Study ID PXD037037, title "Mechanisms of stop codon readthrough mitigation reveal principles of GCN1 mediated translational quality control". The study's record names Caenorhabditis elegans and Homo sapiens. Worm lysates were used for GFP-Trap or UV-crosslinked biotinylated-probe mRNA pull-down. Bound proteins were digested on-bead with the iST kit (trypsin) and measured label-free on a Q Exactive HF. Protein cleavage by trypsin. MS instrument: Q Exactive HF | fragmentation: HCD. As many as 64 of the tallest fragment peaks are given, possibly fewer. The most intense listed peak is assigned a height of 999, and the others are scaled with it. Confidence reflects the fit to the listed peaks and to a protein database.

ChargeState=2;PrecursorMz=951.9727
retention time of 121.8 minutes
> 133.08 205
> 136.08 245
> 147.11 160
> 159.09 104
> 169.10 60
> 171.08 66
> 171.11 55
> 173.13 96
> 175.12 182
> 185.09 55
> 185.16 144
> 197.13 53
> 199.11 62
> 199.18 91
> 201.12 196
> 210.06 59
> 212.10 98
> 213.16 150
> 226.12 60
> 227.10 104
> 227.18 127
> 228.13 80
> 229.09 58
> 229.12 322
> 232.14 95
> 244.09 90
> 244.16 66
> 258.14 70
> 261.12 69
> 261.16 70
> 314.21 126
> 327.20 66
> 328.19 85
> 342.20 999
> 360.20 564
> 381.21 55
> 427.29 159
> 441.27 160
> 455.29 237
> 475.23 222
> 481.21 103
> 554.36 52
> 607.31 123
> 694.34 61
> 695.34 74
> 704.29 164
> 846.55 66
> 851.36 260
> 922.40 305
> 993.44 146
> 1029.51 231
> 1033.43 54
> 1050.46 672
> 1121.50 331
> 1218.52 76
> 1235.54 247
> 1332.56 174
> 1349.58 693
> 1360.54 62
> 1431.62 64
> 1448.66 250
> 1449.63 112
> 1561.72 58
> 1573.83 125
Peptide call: LDILVNNAGAAFNDDQGR
Confidence: very high
Modifications: none
Molecular formula: C80H127N25O29
Calculated monoisotopic mass: 1901.9232 Da
Mass error: +4.0 ppm
Bond coverage: 15 of 17
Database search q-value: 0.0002
Order not shown by the fragments: L1-D2, N13-D14
Ion assignments:
> 133.08 205 [n/a]
> 136.08 245 [n/a]
> 147.11 160 [n/a]
> 159.09 104 [n/a]
> 169.10 60 [n/a]
> 171.08 66 [n/a]
> 171.11 55 [n/a]
> 173.13 96 [n/a]
> 175.12 182 [y1]
> 185.09 55 [n/a]
> 185.16 144 [internal-LV-CO]
> 197.13 53 [n/a]
> 199.11 62 [n/a]
> 199.18 91 [internal-IL-CO]
> 201.12 196 [a2]
> 210.06 59 [n/a]
> 212.10 98 [n/a]
> 213.16 150 [internal-LV]
> 226.12 60 [n/a]
> 227.10 104 [n/a]
> 227.18 127 [internal-IL]
> 228.13 80 [n/a]
> 229.09 58 [internal-NN]
> 229.12 322 [b2]
> 232.14 95 [y2]
> 244.09 90 [internal-DQ]
> 244.16 66 [n/a]
> 258.14 70 [n/a]
> 261.12 69 [n/a]
> 261.16 70 [n/a]
> 314.21 126 [a3]
> 327.20 66 [internal-LVN]
> 328.19 85 [n/a]
> 342.20 999 [b3]
> 360.20 564 [y3]
> 381.21 55 [n/a]
> 427.29 159 [a4]
> 441.27 160 [internal-DILV]
> 455.29 237 [b4]
> 475.23 222 [y4]
> 481.21 103 [n/a]
> 554.36 52 [b5]
> 607.31 123 [n/a]
> 694.34 61 [n/a]
> 695.34 74 [n/a]
> 704.29 164 [y6]
> 846.55 66 [n/a]
> 851.36 260 [y7]
> 922.40 305 [y8]
> 993.44 146 [y9]
> 1029.51 231 [n/a]
> 1033.43 54 [y10-NH3]
> 1050.46 672 [y10]
> 1121.50 331 [y11]
> 1218.52 76 [y12-NH3]
> 1235.54 247 [y12]
> 1332.56 174 [y13-NH3]
> 1349.58 693 [y13]
> 1360.54 62 [n/a]
> 1431.62 64 [y14-NH3]
> 1448.66 250 [y14]
> 1449.63 112 [n/a]
> 1561.72 58 [y15]
> 1573.83 125 [n/a]